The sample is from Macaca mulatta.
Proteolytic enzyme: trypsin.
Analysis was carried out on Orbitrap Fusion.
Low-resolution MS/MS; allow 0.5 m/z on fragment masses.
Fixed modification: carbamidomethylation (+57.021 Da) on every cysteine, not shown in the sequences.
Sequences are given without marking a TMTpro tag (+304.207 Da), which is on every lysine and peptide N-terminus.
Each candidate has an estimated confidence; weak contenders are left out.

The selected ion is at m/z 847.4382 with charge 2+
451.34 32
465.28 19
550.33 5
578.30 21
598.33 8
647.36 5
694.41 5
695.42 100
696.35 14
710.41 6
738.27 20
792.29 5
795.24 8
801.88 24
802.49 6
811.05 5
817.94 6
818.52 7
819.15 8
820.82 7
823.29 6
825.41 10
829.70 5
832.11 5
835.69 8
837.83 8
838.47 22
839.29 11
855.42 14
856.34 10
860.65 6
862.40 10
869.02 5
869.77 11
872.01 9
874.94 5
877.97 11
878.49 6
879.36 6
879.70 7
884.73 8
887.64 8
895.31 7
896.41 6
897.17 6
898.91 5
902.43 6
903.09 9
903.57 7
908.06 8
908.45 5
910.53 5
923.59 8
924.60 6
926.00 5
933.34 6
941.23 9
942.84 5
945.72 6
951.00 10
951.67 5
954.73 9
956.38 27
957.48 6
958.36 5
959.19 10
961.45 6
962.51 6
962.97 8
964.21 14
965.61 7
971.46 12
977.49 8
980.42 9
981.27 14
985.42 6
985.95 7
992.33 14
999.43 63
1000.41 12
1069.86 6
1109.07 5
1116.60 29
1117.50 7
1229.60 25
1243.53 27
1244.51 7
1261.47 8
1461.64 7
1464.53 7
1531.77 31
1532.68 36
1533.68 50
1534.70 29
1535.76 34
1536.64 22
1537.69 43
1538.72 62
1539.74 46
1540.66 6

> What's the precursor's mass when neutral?
The neutral mass is 1692.862 Da, from (m/z − 1.00728) × 2.

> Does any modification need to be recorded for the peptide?
Nope.

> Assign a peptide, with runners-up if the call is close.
{"CLCTCPFK": "99%"}

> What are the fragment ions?
y1 (451.34); b1 (465.28); a2 (550.33); b2 (578.30); y2 (598.33); y3 (695.42); y3 isotope (696.35); a3 (710.41); b3 (738.27); precursor-H2O++ (838.47); y4 (855.42); y4 isotope (856.34); y5 (956.38); y5 isotope (957.48); a5 (971.46); b5 (999.43); b5 isotope (1000.41); y6 (1116.60); y6 isotope (1117.50); y7 (1229.60); b7 (1243.53); b7 isotope (1244.51)

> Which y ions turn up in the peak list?
y1, y2, y3, y4, y5, y6 and y7.

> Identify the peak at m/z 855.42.
m/z 855.42, ion y4, the last 4 residues (CPFK), charge 1+.

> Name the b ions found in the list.
b1, b2, b3, b5 and b7.